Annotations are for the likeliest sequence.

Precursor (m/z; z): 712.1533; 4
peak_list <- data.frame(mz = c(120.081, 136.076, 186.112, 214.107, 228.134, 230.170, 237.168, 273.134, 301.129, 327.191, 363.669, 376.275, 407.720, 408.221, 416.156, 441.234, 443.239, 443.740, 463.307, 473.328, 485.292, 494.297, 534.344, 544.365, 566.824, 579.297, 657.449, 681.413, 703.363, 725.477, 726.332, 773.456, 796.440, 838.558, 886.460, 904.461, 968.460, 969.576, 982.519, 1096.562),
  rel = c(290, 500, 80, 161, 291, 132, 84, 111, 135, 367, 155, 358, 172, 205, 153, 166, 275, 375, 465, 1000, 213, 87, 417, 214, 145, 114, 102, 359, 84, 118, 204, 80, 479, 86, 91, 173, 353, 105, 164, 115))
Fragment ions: y1 = 376.275, y2 = 473.328, y2(2+) = 237.168, y3 = 544.365, y4 = 657.449, b3 = 579.297, b4 = 726.332, b6 = 968.460, b6-CH4SO = 904.461, imm F = 120.081, imm Y = 136.076, whole tag = 230.170
Top hit: [TMT6plex]-DSFM[Oxidation]LEPPAVTPPLITYALAPK[TMT6plex]
Match probability: 90%
PTMs: a TMT 6/10/11-plex tag on the N-terminus, oxidation on M4 and a TMT 6/10/11-plex tag on K22 | Elemental formula: C128[13C]8H215N25[15N]2O36S | Error: +3.1 ppm | Protein: Elongation factor G (fusA, A0A6P1ZPD8) | Protein positions: 385-406 | Taxon: Oceanidesulfovibrio marinus | Measured neutral mass: 2844.584 Da

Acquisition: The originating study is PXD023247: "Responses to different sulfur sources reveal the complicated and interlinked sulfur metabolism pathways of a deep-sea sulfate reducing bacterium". The sample under study is from Oceanidesulfovibrio marinus. Experimental condition: run type: fraction series; strain: CS1; material: cells. Digested with trypsin. The mass spectrometer used was Q Exactive Plus, with HCD as the fragmentation method.